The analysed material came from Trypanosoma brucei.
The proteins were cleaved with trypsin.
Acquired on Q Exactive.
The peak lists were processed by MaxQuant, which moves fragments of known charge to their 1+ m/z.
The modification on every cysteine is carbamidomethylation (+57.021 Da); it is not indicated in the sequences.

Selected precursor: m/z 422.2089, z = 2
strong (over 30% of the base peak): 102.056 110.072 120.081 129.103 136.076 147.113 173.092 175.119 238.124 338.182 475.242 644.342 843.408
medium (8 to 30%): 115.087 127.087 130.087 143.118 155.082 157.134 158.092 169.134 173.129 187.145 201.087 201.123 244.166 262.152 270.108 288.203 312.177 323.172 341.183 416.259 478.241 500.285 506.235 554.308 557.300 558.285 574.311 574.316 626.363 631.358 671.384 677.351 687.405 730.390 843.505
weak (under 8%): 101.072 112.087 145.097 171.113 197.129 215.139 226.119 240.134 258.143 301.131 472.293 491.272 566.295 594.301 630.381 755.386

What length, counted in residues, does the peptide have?
7 residues in total.

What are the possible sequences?
[-17.0265]-QGTVHYR
Reliability: 98%
Close rivals: none close

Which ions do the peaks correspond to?
101.072 = imm(Q), 110.072 = imm(H), 112.087 = imm(R-NH3), 136.076 = imm(Y), 158.092 = y1-NH3, 175.119 = y1, 240.134 = int GTV-H2O, 258.143 = int GTV, 270.108 = b3, 338.182 = y2, 475.242 = y3, 478.241 = a5, 506.235 = b5, 574.311 = y4, 843.408 = precursor

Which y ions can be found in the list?
y1, y2, y3 and y4.

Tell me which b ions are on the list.
b3 and b5.